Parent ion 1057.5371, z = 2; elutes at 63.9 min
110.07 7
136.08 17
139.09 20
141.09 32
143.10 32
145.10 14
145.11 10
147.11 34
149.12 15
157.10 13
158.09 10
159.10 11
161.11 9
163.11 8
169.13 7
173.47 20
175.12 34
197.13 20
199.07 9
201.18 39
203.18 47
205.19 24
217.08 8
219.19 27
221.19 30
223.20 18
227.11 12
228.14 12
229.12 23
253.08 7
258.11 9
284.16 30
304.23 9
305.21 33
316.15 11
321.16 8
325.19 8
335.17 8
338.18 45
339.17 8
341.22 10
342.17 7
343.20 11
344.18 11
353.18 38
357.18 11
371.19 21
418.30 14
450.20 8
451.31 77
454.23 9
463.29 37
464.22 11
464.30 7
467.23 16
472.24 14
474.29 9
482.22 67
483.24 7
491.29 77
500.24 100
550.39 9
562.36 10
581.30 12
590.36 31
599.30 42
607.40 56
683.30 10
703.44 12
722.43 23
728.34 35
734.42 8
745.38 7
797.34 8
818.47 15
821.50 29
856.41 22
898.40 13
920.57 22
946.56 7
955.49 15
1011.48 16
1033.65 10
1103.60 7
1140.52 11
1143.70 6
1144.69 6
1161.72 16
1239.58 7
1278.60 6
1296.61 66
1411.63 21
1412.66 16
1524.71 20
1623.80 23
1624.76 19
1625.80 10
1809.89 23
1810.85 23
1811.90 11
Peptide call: [iTRAQ8plex]-WVLN[Deamidated]GVELTNSEEYR
Reliability: 99%
Modified residues: an iTRAQ 8-plex tag on the N-terminus and deamidation on N4
Molecular formula: C87[13C]7H144N23[15N]O31
Error: -1.8 ppm
Share of listed intensity explained: 27%
Bond coverage: 13 of 14
Marked peaks: 136.08 Y immonium; 158.09 y1-NH3; 175.12 y1; 321.16 y2-NH3; 338.18 y2; 344.18 internal ELT; 450.20 y3-NH3; 463.29 a1; 467.23 y3; 491.29 b1; 562.36 a2; 590.36 b2; 683.30 y5; 703.44 b3; 797.34 y6; 818.47 b4; 898.40 y7; 1011.48 y8; 1103.60 b7; 1140.52 y9; 1239.58 y10; 1278.60 y11-H2O; 1296.61 y11; 1411.63 y12; 1524.71 y13; 1623.80 y14

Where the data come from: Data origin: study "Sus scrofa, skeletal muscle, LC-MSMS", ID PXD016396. Source species: Sus scrofa domesticus. Proteolytic enzyme: trypsin. Instrument and fragmentation method: Orbitrap Fusion, HCD.